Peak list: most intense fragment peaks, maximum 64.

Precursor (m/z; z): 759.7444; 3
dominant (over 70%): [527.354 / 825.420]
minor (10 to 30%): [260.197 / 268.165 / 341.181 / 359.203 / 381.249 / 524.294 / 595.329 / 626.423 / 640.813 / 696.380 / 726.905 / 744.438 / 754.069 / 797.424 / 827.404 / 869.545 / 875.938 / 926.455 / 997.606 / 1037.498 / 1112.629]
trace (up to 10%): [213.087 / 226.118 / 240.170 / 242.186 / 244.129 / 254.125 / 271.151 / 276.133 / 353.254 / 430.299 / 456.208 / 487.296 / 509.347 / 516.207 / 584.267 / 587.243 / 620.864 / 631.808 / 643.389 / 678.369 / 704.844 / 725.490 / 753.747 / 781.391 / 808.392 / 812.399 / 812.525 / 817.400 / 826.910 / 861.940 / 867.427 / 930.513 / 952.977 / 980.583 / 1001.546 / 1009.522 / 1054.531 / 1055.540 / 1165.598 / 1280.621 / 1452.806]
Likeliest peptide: NRGPVATEPDKDQGSVVPGLLK
How sure: 0.99
Modified residues: none; Chemical formula: C98H165N29O33; Monoisotopic mass: 2276.2125 Da; Error: -0.5 ppm; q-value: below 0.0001; Observed mass: 2276.211 Da
Fragment annotation: y2 = 260.197; y4 = 430.299; y5 = 527.354; y6 = 626.423; y7 = 725.490; y8 = 812.525; y9 = 869.545; y10 = 997.606; y11 = 1112.629; y12++ = 620.864; y14 = 1452.806; y14++ = 726.905; b2 = 271.151; b5 = 524.294; b6 = 595.329; b7 = 696.380; b8 = 825.420; b10 = 1037.498; b11 = 1165.598; b12 = 1280.621; b12++ = 640.813; b13++ = 704.844; b17++ = 875.938; b19++ = 952.977; b20++ = 1009.522; y2-H2O = 242.186; y10-NH3 = 980.583; b2-NH3 = 254.125; b8-NH3 = 808.392; b12-H2O++ = 631.808; b16-H2O++ = 817.400; b17-NH3++ = 867.427; a8 = 797.424; precursor-H2O+++ = 753.747; precursor-NH3+++ = 754.069; int PD = 213.087; int DK = 244.129; int PVA = 268.165; int PDK = 341.181; int PGLL = 381.249; int PDKD = 456.208; int PDKDQ = 584.267

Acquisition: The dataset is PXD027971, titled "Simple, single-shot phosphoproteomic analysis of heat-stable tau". Species listed for the study: Macaca mulatta and Rattus norvegicus. Sample details: material: dorsolateral prefrontal cortex; time: 19.5 years of age; age group: aged, low tau phosphorylation; extract: heat-stable fraction, total lysate (unenriched). Protein cleavage by trypsin. Data were collected on Q Exactive.